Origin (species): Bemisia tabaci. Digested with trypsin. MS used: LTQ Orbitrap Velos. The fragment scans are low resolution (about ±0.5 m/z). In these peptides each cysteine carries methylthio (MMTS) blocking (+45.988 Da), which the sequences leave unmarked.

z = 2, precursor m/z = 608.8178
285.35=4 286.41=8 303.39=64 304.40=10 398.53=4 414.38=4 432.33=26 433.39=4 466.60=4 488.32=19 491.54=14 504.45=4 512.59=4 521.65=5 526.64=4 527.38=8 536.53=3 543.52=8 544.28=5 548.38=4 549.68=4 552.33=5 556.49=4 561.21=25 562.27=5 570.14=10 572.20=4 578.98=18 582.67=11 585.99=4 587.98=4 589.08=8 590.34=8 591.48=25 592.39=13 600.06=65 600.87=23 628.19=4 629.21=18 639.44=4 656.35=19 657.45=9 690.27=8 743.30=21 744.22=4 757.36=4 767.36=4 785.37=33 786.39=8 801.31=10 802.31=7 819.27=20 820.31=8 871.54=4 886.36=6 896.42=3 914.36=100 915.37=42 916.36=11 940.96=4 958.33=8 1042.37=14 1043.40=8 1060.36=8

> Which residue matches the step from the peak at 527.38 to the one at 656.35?
It works out to 128.97, which fits glutamate (E) (residue mass 129.04).

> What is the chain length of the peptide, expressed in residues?
The peptide is 9 residues long.

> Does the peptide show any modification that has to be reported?
No, none to report.

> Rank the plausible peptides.
  LKREEEEQR, 99%

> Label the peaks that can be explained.
432.33 y3, 561.21 y4, 690.27 y5, 819.27 y6, 488.32 y7^2, 552.33 y8^2, 527.38 b4, 656.35 b5, 785.37 b6, 914.36 b7, 1042.37 b8, 801.31 y6-H2O, 958.33 y7-NH3, 767.36 b6-H2O, 896.42 b7-H2O, 757.36 a6, 600.06 prec-H2O^2, 433.39 y3 13C, 562.27 y4 13C, 657.45 b5 13C, 786.39 b6 13C, 820.31 y6 13C, 915.37 b7 13C, 1043.40 b8 13C